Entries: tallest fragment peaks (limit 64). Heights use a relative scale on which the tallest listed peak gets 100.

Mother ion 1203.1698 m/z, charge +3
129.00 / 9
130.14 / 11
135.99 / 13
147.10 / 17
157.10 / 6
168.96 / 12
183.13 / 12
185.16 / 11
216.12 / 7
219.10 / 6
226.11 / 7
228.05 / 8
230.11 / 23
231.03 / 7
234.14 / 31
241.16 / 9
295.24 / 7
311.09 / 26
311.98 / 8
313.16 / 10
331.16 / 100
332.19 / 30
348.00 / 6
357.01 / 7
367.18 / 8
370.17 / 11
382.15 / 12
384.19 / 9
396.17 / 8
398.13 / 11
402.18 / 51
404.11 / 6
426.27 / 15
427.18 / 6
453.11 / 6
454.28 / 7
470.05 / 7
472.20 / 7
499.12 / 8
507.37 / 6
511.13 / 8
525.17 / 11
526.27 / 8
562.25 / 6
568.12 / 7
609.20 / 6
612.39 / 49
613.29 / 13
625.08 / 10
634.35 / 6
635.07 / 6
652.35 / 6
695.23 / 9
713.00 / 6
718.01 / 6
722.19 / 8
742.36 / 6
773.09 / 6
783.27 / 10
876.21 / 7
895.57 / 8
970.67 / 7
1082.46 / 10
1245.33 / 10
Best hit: no reliable match
Precursor neutral mass: 3606.488 Da

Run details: Species: Mus musculus. Recorded for this sample: material: endothelial cells; extract: phosphopeptide enrichment, TiO2. These spectra were measured on Orbitrap Fusion Lumos. Fragment m/z values are accurate only to about 0.5.